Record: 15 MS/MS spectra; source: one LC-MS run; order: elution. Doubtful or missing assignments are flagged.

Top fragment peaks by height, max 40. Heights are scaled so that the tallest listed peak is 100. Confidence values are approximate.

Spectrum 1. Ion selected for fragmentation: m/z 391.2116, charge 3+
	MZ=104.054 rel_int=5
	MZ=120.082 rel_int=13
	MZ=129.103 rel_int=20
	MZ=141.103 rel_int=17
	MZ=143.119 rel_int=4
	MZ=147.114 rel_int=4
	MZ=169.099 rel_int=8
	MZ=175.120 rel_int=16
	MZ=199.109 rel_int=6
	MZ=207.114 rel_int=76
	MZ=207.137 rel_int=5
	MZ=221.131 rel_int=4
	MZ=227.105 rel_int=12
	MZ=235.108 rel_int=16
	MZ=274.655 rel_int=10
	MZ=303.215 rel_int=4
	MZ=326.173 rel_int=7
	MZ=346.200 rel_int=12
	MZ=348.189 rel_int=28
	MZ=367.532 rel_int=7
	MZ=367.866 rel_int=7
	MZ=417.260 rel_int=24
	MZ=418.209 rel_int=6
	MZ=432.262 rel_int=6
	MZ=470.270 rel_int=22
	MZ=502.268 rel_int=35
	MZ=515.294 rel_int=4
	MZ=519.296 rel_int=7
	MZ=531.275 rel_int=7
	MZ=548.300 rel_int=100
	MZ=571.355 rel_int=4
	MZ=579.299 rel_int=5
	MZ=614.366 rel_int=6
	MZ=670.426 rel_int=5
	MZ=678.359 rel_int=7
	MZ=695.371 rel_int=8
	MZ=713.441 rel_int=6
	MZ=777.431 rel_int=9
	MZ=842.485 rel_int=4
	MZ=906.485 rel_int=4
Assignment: APPEVVM(+15.99)KER 99%
Theoretical neutral mass: 1170.6067 Da; Matched intensity: 31%; Source protein: Valine--tRNA ligase (valS, A0A8S0XA20); Measured neutral mass: 1170.613 Da; Residues whose order the peaks leave open: K8-E9
Interpreted peaks:
y8++ 502.268
y8-CH4SO++ 470.270
a2 141.103
y1 175.120
y6 777.431
b2 169.099
y5 678.359
int. PEV 326.173
y9+++ isotope 367.866
y9+++ 367.532
y5-CH4SO 614.366
y3 432.262
y4 579.299
immonium M 104.054
y7 906.485
y4-CH4SO 515.294
y7-CH4SO 842.485

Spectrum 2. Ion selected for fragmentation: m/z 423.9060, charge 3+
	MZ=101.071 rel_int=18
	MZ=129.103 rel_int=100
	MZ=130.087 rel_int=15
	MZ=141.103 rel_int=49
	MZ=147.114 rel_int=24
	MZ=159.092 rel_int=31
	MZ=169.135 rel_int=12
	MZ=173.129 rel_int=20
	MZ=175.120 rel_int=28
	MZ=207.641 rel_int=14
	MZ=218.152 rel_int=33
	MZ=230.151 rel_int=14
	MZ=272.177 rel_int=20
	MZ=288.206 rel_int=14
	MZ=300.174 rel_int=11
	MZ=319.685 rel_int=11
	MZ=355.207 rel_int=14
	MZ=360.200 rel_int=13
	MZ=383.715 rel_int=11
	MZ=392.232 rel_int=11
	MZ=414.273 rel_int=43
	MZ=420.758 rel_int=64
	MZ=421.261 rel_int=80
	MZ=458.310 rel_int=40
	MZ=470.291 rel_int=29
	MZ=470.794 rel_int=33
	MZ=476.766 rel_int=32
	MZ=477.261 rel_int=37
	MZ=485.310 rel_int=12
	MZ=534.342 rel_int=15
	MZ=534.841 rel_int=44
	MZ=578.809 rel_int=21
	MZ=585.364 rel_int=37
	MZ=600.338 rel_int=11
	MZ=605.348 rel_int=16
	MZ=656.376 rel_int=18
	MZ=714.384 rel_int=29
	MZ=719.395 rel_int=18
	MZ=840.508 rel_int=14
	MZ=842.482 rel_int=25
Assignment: LWQKNDAPVAK 99%
Theoretical neutral mass: 1268.6877 Da; Matched intensity: 44%; Source protein: Uncharacterized protein (DEACI_2526, A0A8S0XC10); Measured neutral mass: 1268.696 Da; Residues whose order the peaks leave open: P8-V9
Interpreted peaks:
y1-H2O 129.103
y4 414.273
y9-NH3++ 477.261
y2 218.152
y9-H2O++ 476.766
immonium W 159.092
y7 714.384
y8 842.482
y1 147.114
y10++ 578.809
a2 272.177
immonium Q 101.071
y1-NH3 130.087
y4++ 207.641
y5 485.310
y6 600.338
b2 300.174

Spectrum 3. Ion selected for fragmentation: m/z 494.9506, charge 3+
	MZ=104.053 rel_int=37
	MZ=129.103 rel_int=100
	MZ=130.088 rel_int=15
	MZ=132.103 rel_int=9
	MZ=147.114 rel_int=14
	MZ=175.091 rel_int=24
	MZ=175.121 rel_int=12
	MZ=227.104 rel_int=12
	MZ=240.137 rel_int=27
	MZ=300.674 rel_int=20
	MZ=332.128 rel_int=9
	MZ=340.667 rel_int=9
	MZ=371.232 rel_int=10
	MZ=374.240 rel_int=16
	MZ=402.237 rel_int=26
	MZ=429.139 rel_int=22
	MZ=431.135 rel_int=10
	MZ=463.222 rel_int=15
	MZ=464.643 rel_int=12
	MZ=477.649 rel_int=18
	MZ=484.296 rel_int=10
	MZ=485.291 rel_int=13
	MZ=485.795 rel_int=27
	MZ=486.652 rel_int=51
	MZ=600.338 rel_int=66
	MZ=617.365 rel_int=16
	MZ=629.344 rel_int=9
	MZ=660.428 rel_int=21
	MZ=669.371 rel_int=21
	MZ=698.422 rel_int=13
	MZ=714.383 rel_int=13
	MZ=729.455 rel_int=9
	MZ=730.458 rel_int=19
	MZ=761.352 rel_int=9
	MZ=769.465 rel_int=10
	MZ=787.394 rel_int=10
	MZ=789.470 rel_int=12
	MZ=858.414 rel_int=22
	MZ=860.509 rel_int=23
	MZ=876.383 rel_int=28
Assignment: LTKGLGAGANPEVGAK 90%
Theoretical neutral mass: 1481.8202 Da; Matched intensity: 33%; Source protein: Cell division protein FtsZ (ftsZ, A0A8S0WHS3); Measured neutral mass: 1481.830 Da; Residues whose order the peaks leave open: L1-G8, P11-E12, V13-A15
Interpreted peaks:
y1-H2O 129.103
y6 600.338
y6++ 300.674
y4 374.240
y1-NH3 130.088
y1 147.114
y7 714.383
b8 698.422
b9 769.465

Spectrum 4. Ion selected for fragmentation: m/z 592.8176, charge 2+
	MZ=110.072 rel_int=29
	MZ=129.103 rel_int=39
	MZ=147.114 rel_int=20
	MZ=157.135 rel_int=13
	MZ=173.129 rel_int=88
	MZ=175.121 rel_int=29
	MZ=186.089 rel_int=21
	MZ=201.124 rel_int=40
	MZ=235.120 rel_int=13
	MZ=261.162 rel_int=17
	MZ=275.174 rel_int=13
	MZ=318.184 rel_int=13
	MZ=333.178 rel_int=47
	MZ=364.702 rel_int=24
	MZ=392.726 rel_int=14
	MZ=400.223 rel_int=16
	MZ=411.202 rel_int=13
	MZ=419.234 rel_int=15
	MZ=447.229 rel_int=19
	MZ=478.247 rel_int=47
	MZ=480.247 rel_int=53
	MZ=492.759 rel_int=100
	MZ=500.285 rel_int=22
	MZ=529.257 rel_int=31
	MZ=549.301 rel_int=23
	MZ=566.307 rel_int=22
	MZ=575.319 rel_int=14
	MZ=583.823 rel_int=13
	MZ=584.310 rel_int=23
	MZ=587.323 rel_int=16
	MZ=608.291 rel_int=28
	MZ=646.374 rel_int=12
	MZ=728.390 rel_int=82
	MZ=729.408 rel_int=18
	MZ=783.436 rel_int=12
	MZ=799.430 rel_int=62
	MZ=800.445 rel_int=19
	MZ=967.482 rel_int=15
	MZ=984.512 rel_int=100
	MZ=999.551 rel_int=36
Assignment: SIGQAHLTMAR 99%
Theoretical neutral mass: 1183.6132 Da; Matched intensity: 57%; Source protein: UPF0340 protein DEACI_0367 (DEACI_0367, A0A8S0X334); Measured neutral mass: 1183.621 Da; Residues whose order the peaks leave open: G3-Q4, H6-L7, T8-A10
Interpreted peaks:
y9++ 492.759
y9 984.512
a2 173.129
y6 728.390
y7 799.430
y4 478.247
b2 201.124
y1 175.121
immonium H 110.072
y6++ 364.702
p-NH3++ 584.310
y10++ 549.301
int. GQ 186.089
y7++ 400.223
y9-NH3 967.482

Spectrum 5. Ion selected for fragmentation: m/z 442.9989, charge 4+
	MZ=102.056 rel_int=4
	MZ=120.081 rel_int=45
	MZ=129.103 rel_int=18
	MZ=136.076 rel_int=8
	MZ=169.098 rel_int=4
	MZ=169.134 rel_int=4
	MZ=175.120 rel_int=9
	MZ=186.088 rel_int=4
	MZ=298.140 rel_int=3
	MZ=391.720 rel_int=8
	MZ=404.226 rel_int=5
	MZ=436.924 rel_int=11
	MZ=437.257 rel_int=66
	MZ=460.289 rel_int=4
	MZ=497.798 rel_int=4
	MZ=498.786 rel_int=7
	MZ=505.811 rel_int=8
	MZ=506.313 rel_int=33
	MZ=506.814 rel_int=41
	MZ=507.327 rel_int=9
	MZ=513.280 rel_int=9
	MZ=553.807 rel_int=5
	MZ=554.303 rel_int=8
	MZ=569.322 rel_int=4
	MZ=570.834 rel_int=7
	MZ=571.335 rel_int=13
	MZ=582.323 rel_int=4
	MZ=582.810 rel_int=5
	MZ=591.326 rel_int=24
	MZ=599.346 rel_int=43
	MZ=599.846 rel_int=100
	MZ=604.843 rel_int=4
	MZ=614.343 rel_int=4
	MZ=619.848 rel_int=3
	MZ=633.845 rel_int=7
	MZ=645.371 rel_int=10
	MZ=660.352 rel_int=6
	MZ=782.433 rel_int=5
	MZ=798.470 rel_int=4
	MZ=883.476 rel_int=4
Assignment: RVPSRLTPTEEVTGAR 90%
Theoretical neutral mass: 1767.9591 Da; Matched intensity: 5%; Source protein: 3-isopropylmalate dehydratase (DEACI_0558, A0A8S0XX40); Measured neutral mass: 1767.966 Da; Residues whose order the peaks leave open: R1-E10, T13-A15
Interpreted peaks:
y1 175.120
b11++ 633.845
y4 404.226
b10++ 569.322
immonium E 102.056

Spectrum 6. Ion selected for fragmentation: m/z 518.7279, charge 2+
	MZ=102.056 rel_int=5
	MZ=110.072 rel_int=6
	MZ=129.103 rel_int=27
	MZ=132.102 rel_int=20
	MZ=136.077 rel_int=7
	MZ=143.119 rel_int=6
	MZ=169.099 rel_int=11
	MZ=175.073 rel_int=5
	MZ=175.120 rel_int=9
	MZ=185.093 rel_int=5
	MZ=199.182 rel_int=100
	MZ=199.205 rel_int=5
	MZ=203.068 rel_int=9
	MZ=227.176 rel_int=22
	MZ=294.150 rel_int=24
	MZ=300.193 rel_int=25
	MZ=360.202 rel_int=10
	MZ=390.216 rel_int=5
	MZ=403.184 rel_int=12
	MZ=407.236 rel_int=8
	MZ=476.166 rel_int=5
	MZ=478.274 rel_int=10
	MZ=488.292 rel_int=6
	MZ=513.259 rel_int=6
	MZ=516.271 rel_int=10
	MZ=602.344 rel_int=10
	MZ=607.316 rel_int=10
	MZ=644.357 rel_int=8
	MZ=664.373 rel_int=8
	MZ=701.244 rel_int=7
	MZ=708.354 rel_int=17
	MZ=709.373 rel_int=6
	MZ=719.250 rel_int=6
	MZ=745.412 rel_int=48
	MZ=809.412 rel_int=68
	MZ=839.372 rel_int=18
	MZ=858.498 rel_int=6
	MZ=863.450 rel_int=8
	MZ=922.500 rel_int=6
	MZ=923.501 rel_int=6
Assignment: SDSGESSSPAL 90%
Theoretical neutral mass: 1035.4356 Da; Matched intensity: 13%; Source protein: Flotillin, C-terminal domain protein (DEACI_0823, A0A8S0WWC2); Measured neutral mass: 1035.441 Da; Residues whose order the peaks leave open: S1-D2, S3-E5, P9-A10
Interpreted peaks:
y3 300.193
y1 132.102
b2 203.068
b8-H2O 719.250
b5 476.166
immonium E 102.056
a2 175.073

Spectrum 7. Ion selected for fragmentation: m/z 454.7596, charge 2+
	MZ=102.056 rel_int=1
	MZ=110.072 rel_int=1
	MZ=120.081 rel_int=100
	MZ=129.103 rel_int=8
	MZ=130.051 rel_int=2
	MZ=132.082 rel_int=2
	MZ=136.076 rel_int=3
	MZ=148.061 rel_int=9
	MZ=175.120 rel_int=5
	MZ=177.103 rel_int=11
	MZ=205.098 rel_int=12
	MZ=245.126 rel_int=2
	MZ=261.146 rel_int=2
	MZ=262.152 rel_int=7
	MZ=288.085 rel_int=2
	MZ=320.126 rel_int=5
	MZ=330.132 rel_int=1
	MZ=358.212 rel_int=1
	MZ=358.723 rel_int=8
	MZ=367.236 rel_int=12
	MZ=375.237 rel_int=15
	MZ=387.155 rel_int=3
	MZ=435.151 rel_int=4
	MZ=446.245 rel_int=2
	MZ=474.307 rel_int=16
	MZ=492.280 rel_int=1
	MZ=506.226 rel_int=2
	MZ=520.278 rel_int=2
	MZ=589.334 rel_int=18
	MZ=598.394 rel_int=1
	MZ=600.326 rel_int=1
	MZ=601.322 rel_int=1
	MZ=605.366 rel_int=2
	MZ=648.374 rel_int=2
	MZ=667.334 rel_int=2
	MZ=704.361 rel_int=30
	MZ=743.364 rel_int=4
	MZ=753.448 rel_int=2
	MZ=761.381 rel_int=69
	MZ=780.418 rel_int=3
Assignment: KLKDYLE 90%
Theoretical neutral mass: 907.5015 Da; Matched intensity: 7%; Source protein: RNA polymerase sigma factor SigA (sigA, A0A8S0Y4Z0); Measured neutral mass: 907.505 Da; Residues whose order the peaks leave open: K3-Y5
Interpreted peaks:
y1 148.061
y6 780.418
immonium Y 136.076
p-NH3++ 446.245
b5 648.374
y1-H2O 130.051
y5 667.334
y2 261.146
immonium E 102.056
Probable co-eluting peptide: FGDDVISR (2+), giving y1 175.120, b2 205.098, y2 262.152, b3 320.126, y3 375.237, b4 435.151, y4 474.307, y5 589.334, y6 704.361, y7 761.381

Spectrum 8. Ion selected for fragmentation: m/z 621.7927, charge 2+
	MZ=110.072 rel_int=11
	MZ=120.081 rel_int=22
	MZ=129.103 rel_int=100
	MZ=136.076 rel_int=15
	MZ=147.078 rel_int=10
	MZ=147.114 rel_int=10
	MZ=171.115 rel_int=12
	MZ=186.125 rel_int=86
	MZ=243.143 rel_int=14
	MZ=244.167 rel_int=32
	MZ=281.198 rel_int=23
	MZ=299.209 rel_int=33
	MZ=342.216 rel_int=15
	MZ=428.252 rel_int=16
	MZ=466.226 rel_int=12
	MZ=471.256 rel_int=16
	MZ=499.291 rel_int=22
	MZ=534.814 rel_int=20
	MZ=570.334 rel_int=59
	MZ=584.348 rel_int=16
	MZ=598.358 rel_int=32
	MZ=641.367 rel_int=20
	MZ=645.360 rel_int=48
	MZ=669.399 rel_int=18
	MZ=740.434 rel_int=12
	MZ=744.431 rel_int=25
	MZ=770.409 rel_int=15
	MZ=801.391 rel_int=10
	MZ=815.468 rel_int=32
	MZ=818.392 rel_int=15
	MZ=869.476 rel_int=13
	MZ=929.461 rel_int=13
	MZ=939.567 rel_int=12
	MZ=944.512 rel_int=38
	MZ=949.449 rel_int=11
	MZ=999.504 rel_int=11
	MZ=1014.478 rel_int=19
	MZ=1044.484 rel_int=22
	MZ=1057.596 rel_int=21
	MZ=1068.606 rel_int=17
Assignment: TPDQSRYTFAG 90%
Theoretical neutral mass: 1241.5677 Da; Matched intensity: 13%; Source protein: 3-deoxy-8-phosphooctulonate synthase/3-deoxy-7-phosphoheptulonate synthase (DEACI_3137, A0A8S0X1Z1); Measured neutral mass: 1241.571 Da; Residues whose order the peaks leave open: T1-P2, S5-T8, A10-G11
Interpreted peaks:
y9 1044.484
immonium F 120.081
immonium Y 136.076
y8 929.461
b8-H2O++ 466.226
a2 171.115
b8 949.449
y2 147.078
y7 801.391
Probable co-eluting peptide: GKIEAVGGKVEVG (2+), giving b2 186.125, b3 299.209, b4 428.252, b5 499.291, b6 598.358, y7 645.360, y8 744.431, y9 815.468, b10 939.567, y10 944.512, y11 1057.596

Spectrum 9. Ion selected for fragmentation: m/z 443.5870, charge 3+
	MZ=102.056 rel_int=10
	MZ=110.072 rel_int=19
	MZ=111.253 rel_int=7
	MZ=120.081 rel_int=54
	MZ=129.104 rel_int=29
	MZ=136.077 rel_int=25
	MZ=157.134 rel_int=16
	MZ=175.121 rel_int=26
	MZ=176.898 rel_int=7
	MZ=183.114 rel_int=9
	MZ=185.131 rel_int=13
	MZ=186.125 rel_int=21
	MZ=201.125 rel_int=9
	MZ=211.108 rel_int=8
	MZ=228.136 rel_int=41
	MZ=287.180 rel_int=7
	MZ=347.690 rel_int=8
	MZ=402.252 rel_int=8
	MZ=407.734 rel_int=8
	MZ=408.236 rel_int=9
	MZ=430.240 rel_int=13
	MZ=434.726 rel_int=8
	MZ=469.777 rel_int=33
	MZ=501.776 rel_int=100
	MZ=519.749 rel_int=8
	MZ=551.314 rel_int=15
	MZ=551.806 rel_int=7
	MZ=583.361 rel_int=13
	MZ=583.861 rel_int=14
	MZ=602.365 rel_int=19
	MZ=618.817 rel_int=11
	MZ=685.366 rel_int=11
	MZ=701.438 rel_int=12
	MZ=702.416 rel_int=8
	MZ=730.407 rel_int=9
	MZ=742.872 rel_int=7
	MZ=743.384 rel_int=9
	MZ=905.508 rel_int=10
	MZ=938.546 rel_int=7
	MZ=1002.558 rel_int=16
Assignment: INVPGM(+15.99)VGELRK 90%
Theoretical neutral mass: 1327.7282 Da; Matched intensity: 45%; Source protein: Lactate utilization protein B (DEACI_1100, A0A8S0XVQ3); Measured neutral mass: 1327.739 Da; Residues whose order the peaks leave open: I1-N2, G5-M6, G8-K12
Interpreted peaks:
y9++ 501.776
b2 228.136
y9-CH4SO++ 469.777
y1-H2O 129.104
y5 602.365
y9 1002.558
y10++ 551.314
y6 701.438
y8 905.508
immonium E 102.056
b2-NH3 211.108
y9-CH4SO 938.546

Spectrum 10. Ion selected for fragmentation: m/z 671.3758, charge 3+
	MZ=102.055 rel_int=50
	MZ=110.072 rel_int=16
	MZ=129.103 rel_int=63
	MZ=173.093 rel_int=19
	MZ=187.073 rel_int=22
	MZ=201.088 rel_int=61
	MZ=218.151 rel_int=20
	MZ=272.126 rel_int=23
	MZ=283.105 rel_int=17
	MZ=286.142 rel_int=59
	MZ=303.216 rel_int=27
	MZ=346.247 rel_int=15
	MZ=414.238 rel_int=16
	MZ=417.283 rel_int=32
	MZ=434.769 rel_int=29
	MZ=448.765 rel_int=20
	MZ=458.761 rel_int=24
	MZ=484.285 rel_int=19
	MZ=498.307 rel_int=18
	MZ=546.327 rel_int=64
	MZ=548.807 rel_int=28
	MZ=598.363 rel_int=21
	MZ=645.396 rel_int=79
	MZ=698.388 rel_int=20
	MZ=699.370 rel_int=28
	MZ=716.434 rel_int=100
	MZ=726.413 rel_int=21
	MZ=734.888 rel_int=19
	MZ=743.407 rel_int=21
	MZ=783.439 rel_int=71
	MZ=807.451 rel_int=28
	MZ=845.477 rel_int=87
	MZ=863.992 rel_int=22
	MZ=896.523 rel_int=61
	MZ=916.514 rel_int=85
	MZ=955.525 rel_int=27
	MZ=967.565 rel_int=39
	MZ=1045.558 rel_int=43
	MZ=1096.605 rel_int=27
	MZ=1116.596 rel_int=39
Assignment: ADVLKAQGLAEAEAVEAKAK 99%
Theoretical neutral mass: 2011.0950 Da; Matched intensity: 90%; Source protein: Flotillin, C-terminal domain protein (DEACI_0823, A0A8S0WWC2); Measured neutral mass: 2011.106 Da; Residues whose order the peaks leave open: A1-D2, A19-K20
Interpreted peaks:
y7 716.434
y8 845.477
y9 916.514
y6 645.396
b8 783.439
y5 546.327
y1-H2O 129.103
int. AE 201.088
b9 896.523
b3 286.142
immonium E 102.055
y10 1045.558
y11 1116.596
b10 967.565
y4 417.283
b11++ 548.807
y14-NH3++ 699.370
y16++ 807.451
b11 1096.605
y9++ 458.761
int. AEA 272.126
b2 187.073
y17++ 863.992
b6 598.363
b7 726.413
y15++ 743.407
b9++ 448.765
y2 218.151
y15-NH3++ 734.888
int. AE-CO 173.093
b10++ 484.285
y8-H2O++ 414.238
y3 346.247

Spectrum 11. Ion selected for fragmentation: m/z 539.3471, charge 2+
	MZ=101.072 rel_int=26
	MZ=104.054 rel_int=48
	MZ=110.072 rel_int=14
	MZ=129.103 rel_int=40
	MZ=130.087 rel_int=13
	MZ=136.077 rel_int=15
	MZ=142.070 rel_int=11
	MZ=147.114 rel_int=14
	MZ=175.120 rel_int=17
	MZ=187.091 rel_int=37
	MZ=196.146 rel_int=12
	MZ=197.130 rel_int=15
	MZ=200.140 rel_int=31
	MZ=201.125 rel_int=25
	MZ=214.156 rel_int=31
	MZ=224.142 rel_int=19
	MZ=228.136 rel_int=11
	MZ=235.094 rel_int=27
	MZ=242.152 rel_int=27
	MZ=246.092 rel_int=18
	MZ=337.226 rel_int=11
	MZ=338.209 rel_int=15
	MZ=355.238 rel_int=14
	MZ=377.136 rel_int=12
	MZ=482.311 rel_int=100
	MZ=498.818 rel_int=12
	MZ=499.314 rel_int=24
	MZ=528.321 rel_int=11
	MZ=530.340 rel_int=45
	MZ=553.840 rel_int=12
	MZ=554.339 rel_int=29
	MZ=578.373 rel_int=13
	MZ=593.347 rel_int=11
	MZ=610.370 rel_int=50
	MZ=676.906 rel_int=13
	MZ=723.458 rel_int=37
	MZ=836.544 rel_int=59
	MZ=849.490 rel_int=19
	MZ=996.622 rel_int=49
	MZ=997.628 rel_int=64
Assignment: QLLLQPPLR 99%
Theoretical neutral mass: 1076.6706 Da; Matched intensity: 45%; Source protein: Protein tex (DEACI_0626, A0A8S0WX42); Measured neutral mass: 1076.680 Da; Residues whose order the peaks leave open: Q1-L2, P6-L8
Interpreted peaks:
y4 482.311
y7 836.544
y5 610.370
p-H2O++ 530.340
y6 723.458
a2 214.156
b2 242.152
a1 101.072
b2-H2O 224.142
y1 175.120
b3-NH3 338.209
b3 355.238
b5-H2O 578.373
y5-NH3 593.347
b3-H2O 337.226

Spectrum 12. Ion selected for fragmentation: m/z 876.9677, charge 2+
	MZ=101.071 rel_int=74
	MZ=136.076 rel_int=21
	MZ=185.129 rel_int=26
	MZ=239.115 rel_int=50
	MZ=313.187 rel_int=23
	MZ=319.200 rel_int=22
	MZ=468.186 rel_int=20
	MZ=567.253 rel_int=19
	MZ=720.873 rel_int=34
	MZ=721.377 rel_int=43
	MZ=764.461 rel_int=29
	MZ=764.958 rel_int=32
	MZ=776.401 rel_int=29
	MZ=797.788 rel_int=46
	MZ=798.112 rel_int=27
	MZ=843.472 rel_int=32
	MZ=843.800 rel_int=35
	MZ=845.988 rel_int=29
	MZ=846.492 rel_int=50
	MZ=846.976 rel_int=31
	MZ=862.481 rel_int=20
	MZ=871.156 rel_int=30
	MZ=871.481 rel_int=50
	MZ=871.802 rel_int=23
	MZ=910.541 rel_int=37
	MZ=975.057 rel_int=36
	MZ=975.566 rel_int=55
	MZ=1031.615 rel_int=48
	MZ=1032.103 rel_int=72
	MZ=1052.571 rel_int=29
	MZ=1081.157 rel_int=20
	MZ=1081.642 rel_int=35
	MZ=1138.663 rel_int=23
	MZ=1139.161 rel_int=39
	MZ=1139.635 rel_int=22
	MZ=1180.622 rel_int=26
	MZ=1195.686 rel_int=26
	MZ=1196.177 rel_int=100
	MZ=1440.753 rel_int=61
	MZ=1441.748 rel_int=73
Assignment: LAQPYQDATLAYVATK 90%
Theoretical neutral mass: 1751.9094 Da; Matched intensity: 31%; Source protein: Bacterial capsule synthesis protein PGA_cap YfkN (DEACI_0585, A0A8S0WNU7); Measured neutral mass: 1751.921 Da; Residues whose order the peaks leave open: L1-A2, P4-Y5, D7-V13, A14-K16
Interpreted peaks:
immonium Q 101.071
y13 isotope 1441.748
y13 1440.753
y13++ isotope 721.377
y13++ 720.873
y14-NH3++ 776.401
y10 1052.571
b2 185.129
y11 1180.622
b3 313.187
y3 319.200
immonium Y 136.076

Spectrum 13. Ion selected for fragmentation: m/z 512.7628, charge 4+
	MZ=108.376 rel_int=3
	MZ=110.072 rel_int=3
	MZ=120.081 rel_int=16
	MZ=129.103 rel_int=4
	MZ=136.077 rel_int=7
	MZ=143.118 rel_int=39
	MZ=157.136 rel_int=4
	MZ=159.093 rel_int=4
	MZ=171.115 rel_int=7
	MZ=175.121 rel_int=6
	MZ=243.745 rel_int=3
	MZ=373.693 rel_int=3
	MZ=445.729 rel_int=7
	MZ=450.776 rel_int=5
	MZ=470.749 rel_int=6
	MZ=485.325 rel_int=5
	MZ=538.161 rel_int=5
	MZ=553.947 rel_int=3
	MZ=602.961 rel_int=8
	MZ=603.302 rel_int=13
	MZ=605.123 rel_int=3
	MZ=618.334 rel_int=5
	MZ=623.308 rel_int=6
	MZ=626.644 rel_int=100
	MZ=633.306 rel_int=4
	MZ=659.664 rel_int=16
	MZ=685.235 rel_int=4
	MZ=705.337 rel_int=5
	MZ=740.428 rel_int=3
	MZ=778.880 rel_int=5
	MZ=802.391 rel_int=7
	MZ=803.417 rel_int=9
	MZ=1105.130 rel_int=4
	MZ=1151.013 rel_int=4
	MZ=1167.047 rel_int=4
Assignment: AVAFREETRWPGYYFR 99%
Theoretical neutral mass: 2047.0064 Da; Matched intensity: 71%; Source protein: Adenylyl-sulfate reductase (DEACI_0465, A0A8S0XAH9); Measured neutral mass: 2047.022 Da; Residues whose order the peaks leave open: R5-E7, T8-W10, G12-F15
Interpreted peaks:
y14+++ 626.644
a2 143.118
immonium F 120.081
y15+++ 659.664
b7 803.417
y13+++ 602.961
y6 802.391
immonium Y 136.077
b2 171.115
y1 175.121
y9++ 623.308
y5 705.337
immonium W 159.093
y12+++ 553.947

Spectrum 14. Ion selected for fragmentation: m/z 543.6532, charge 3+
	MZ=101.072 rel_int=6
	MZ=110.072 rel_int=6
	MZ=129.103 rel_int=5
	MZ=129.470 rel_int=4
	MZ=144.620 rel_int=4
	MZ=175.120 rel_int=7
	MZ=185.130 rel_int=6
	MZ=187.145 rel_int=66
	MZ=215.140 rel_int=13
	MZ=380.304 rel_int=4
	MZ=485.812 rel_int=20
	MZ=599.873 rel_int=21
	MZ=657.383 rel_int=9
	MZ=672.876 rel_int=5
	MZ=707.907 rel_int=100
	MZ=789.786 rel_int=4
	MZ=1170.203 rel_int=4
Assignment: TITDLDVLNRIISR 90%
Theoretical neutral mass: 1627.9257 Da; Matched intensity: 83%; Source protein: PD-(D/E)XK nuclease family transposase (DEACI_2145, A0A8S0X265); Measured neutral mass: 1627.938 Da; Residues whose order the peaks leave open: T1-I2, L5-D6, V7-S13
Interpreted peaks:
y12++ 707.907
a2 187.145
y10++ 599.873
y8++ 485.812
b2 215.140
y11++ 657.383
y1 175.120

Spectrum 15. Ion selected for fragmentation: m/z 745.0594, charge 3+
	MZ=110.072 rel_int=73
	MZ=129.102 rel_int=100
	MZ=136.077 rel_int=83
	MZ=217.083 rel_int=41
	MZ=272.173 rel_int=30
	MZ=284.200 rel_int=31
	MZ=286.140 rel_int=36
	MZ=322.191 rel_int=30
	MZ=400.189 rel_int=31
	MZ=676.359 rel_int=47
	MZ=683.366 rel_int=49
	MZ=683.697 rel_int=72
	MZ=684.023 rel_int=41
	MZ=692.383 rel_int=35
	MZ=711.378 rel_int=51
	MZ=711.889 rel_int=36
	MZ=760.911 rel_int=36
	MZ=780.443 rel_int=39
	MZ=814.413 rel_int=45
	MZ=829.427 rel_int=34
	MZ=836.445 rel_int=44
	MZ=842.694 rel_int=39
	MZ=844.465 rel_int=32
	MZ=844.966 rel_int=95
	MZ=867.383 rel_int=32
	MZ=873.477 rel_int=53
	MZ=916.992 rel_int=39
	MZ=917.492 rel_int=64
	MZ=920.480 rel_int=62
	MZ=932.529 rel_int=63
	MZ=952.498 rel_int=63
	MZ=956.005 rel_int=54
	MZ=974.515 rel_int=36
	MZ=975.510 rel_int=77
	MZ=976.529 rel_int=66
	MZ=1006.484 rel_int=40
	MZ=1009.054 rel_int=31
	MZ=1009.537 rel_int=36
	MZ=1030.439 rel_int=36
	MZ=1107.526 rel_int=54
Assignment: SELSEQAEEQAIKVFAANLR 60% or anything else 40%
Measured neutral mass: 2232.156 Da
Interpreted peaks:
y17++ 952.498
b2 217.083
y14++ 780.443
y15++ 844.465
y18++ 1009.054

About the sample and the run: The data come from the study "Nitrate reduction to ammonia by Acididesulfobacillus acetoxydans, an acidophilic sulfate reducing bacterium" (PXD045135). The sample originates from Acididesulfobacillus acetoxydans. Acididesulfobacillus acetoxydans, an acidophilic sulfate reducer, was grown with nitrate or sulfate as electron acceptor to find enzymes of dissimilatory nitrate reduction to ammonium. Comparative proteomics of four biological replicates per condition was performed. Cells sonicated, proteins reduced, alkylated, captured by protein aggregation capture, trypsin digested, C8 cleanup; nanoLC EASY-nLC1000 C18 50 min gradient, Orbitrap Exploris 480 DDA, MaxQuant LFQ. The sample: strain: DSM 29876; material: cells; medium: anoxic basal medium with glycerol and yeast extract; time: mid-exponential phase; treatment: sulfate as electron acceptor (20 mM sulfate). Proteins were cut into peptides with trypsin. Instrument: Orbitrap Exploris 480 (fragmentation by HCD).